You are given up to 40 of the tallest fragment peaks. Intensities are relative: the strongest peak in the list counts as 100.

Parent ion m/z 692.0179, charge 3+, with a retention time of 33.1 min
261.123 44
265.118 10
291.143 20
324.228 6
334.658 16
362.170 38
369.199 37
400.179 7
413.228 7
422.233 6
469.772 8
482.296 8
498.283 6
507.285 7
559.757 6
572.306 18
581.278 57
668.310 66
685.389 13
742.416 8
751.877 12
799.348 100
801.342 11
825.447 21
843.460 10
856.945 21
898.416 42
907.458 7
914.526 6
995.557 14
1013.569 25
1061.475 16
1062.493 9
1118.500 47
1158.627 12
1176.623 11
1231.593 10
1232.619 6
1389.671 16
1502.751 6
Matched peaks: 261.123 is b2+, 265.118 is YT internal, 291.143 is y5++, 324.228 is PII internal, 334.658 is y6++, 362.170 is b3+, 369.199 is y3+, 400.179 is y7++, 482.296 is PIIGT internal, 559.757 is y10++, 572.306 is b5+, 581.278 is y5+, 668.310 is y6+, 685.389 is b6+, 742.416 is b7+, 751.877 is y14++, 799.348 is y7+, 825.447 is b8-H2O+, 843.460 is b8+, 856.945 is y16++, 898.416 is y8+, 907.458 is y17++, 995.557 is b10-H2O+, 1013.569 is b10+, 1061.475 is y9+, 1118.500 is y10+, 1158.627 is b11-H2O+, 1176.623 is b11+, 1231.593 is y11+, 1389.671 is y13+, 1502.751 is y14+
Potential peptides:
1. PYTPIIGTLGYVMSPDGHR (0.99)
Monoisotopic mass: 2073.0353 Da | Mass error: -1.7 ppm | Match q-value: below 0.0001 | From protein: Mutator mutT protein (mutT, Q1D5H7) | Organism: Myxococcus xanthus

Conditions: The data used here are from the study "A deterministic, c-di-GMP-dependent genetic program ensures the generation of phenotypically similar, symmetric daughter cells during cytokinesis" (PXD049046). The sample was sourced from Myxococcus xanthus. The study asks how the diguanylate cyclase DmxA is recruited to the cell division site in Myxococcus xanthus and how its cytokinesis-timed c-di-GMP burst yields phenotypically similar daughter cells. Proximity labelling with miniTurbo-tagged baits (DmxA, FtsK) versus an sfGFP-miniTurbo control was used in cephalexin-treated cells to find divisome partners. The sample: material: cells; treatment: biotin 100 µM and cephalexin 35 µg/ml; time: 4 h; medium: 1% CTT liquid medium; extract: streptavidin enrichment of biotinylated proteins, on-bead tryptic digest. Protease: trypsin. MS instrument: Orbitrap Exploris 480 | fragmentation: HCD.